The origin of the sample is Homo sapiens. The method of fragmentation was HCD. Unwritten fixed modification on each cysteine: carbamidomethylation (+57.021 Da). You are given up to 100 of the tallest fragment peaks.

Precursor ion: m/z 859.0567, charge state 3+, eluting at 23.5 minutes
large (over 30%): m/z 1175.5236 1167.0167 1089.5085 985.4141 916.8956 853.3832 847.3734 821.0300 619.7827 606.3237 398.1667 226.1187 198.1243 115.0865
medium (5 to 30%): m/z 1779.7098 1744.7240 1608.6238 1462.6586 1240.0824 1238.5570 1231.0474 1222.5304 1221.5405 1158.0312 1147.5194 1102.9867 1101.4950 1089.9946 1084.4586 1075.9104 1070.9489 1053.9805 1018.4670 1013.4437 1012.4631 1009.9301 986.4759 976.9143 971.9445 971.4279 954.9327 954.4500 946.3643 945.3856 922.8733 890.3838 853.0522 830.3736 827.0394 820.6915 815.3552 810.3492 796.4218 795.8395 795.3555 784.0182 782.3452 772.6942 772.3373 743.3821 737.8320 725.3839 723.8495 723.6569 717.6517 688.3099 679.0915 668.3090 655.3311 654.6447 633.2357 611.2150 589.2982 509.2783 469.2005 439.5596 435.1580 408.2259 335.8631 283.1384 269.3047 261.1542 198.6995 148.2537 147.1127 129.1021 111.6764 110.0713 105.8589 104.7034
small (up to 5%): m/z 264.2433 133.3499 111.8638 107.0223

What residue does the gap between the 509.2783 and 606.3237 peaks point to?
Between the peaks lies a gap of 97.0454, matching proline (P), for which the residue mass is 97.0528.

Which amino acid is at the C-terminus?
Lysine, i.e. K.

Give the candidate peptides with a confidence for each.
PQGDAAQKTDTSHHDQDHPTFNK, 99%

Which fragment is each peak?
  147.1127 y1 +K
  261.1542 y2 +N
  408.2259 y3 +F
  509.2783 y4 +T
  606.3237 y5 +P
  743.3821 y6 +H
  986.4759 y8 +QD
  1101.4950 y9 +D
  1238.5570 y10 +H
  619.7827 y10(2+)
  688.3099 y11(2+) +H
  1462.6586 y12 +S
  782.3452 y13(2+) +T
  890.3838 y15(2+) +TD
  954.4500 y16(2+) +K
  1018.4670 y17(2+) +Q
  1053.9805 y18(2+) +A
  1089.5085 y19(2+) +A
  1175.5236 y21(2+) +GD
  784.0182 y21(3+)
  226.1187 b2 +PQ
  283.1384 b3 +G
  398.1667 b4 +D
  469.2005 b5 +A
  668.3090 b7 +AQ
  1012.4631 b10 +KTD
  737.8320 b14(2+)
  795.3555 b15(2+) +D
  916.8956 b17(2+) +QD
  985.4141 b18(2+) +H
  1084.4586 b20(2+) +PT
  129.1021 y1-H2O
  589.2982 y5-NH3
  725.3839 y6-H2O
  1221.5405 y10-NH3
  1167.0167 y21-NH3(2+)
  1231.0474 y22-NH3(2+)
  976.9143 b18-NH3(2+)
  198.1243 a2
  853.0522 p-H2O(3+)
  853.3832 p-NH3(3+)
  110.0713 imm. H